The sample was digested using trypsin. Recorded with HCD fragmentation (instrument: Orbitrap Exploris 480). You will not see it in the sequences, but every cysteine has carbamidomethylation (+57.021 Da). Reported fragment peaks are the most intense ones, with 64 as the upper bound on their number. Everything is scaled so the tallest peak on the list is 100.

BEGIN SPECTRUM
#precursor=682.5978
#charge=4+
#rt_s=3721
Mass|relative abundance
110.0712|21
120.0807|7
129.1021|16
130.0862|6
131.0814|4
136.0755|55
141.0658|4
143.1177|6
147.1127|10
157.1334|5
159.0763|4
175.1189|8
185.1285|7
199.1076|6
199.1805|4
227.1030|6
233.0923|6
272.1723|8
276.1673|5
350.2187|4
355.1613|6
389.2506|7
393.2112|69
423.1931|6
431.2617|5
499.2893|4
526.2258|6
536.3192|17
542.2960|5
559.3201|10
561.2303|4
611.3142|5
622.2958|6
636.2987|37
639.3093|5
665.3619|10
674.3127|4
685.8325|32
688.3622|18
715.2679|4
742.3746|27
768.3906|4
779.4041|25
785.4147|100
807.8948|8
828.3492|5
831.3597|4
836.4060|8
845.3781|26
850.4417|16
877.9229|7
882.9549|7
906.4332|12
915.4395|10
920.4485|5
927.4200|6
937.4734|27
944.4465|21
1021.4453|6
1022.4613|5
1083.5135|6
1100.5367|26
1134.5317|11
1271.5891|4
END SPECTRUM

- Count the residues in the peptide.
  24 residues long.

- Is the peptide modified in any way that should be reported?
  No, none.

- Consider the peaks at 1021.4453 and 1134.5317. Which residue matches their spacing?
  The step is 113.0864; leucine or isoleucine (L/I) has residue mass 113.0841 and matches it.

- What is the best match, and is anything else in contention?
  KQEIYDEDLHVLMGTGIPEQNGIK - very high

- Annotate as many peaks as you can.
  * 110.0712 = imm H
* 120.0807 = b2-H2O²⁺
* 129.1021 = y1-H2O
* 130.0862 = y1-NH3
* 131.0814 = internal GT-CO
* 136.0755 = imm Y
* 141.0658 = internal GT-H2O
* 147.1127 = y1
* 159.0763 = internal GT
* 199.1076 = internal PE-CO
* 227.1030 = internal PE
* 350.2187 = internal LHV
* 355.1613 = internal PEQ
* 393.2112 = y7²⁺
* 431.2617 = y4
* 499.2893 = b4
* 526.2258 = internal PEQNG
* 542.2960 = y5-NH3
* 559.3201 = y5
* 636.2987 = b10²⁺
* 639.3093 = internal PEQNGI
* 685.8325 = b11²⁺
* 688.3622 = y6
* 742.3746 = b12²⁺
* 768.3906 = y7-NH3
* 785.4147 = y7
* 807.8948 = b13²⁺
* 836.4060 = b14²⁺
* 877.9229 = b15-H2O²⁺
* 915.4395 = b16²⁺
* 1021.4453 = b8
* 1134.5317 = b9
* 1271.5891 = b10
Apparently also in the isolation window: IPGENYNGVYSANEFLTR (3+, m/z 682.00): y1 175.1189, y2 276.1673, y3 389.2506, y4 536.3192, y5 665.3619, b6 674.3127, y6 779.4041, b8 845.3781, y7 850.4417, y8 937.4734, b9 944.4465, y9 1100.5367